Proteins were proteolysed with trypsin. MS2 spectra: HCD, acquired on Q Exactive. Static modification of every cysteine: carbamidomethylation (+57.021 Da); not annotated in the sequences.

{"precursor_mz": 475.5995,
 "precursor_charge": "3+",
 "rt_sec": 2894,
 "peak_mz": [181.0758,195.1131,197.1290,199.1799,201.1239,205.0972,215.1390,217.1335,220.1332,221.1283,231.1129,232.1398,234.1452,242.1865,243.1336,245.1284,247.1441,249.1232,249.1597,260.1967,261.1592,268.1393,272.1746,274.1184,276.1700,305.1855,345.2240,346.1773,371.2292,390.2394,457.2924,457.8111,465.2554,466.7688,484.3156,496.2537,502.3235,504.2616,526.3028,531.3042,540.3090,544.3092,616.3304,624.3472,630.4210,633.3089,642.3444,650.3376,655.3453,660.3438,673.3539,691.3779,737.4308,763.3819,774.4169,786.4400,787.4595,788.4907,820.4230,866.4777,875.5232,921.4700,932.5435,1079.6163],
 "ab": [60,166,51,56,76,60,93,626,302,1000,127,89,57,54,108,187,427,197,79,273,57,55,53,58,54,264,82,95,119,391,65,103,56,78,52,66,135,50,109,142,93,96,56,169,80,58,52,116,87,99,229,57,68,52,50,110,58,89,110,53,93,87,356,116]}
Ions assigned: y2 = 260.1967 | y4 = 502.3235 | y5 = 630.4210 | y7 = 788.4907 | y8 = 875.5232 | y9 = 932.5435 | y10 = 1079.6163 | y10++ = 540.3090 | b2 = 245.1284 | b3 = 346.1773 | y2-H2O = 242.1865 | y3-H2O = 371.2292 | y4-H2O = 484.3156 | y10-H2O++ = 531.3042 | a2 = 217.1335
Putative IDs:
  PFTFGSGTKLEIK, 99%
Mods: none
Chemical formula: C67H105N15O19
Monoisotopic mass: 1423.7711 Da
Mass error: +3.9 ppm
Bond coverage: 8 of 12